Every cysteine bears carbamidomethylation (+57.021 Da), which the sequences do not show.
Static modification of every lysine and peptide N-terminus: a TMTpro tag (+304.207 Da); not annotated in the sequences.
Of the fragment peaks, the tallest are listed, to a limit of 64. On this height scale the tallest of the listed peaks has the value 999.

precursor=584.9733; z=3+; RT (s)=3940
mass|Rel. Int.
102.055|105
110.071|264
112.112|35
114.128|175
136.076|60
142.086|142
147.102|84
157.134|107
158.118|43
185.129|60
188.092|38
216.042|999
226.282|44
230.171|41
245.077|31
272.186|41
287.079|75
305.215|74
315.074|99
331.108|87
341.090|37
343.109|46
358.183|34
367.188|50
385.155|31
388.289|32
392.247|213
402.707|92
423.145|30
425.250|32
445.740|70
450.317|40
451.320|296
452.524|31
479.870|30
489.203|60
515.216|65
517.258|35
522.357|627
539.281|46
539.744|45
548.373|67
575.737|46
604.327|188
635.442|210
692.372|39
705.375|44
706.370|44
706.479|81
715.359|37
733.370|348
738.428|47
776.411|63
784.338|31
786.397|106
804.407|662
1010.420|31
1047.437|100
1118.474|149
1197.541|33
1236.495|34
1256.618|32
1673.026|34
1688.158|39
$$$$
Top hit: SPDEAY[Phospho]AIAK [0.99]
Modifications: phosphorylation on Y6; Formula: C63[13C]14H124N13[15N]4O26P; Theoretical neutral mass: 1751.8992 Da; Bond coverage: 8 of 9; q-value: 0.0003; Observed mass: 1751.898 Da; Order not shown by the fragments: P2-D3
Marked peaks: {"y1": 451.320, "y2": 522.357, "y3": 635.442, "y4": 706.479, "b1": 392.247, "b3": 604.327, "b4": 733.370, "b5": 804.407, "b6": 1047.437, "b7": 1118.474, "b4-H2O": 715.359, "b5-H2O": 786.397, "a4": 705.375, "a5": 776.411, "int. AI-CO": 157.134, "int. AI": 185.129, "int. DE": 245.077, "int. AY[Phospho]-CO": 287.079, "int. AY[Phospho]": 315.074, "immonium E": 102.055, "immonium Y": 136.076, "immonium Y(ph)": 216.042, "whole tag": 305.215}

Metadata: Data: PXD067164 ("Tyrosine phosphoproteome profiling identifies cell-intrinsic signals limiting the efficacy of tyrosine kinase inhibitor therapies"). This one is from Homo sapiens. The sample: material: cultured cancer cells; medium: RPMI-1640 with 10% FBS; extract: phosphotyrosine peptide immunoprecipitation then Fe-NTA enrichment. enzyme=trypsin. The peptide ions were fragmented by HCD; the mass spectrometer was Orbitrap Exploris 480.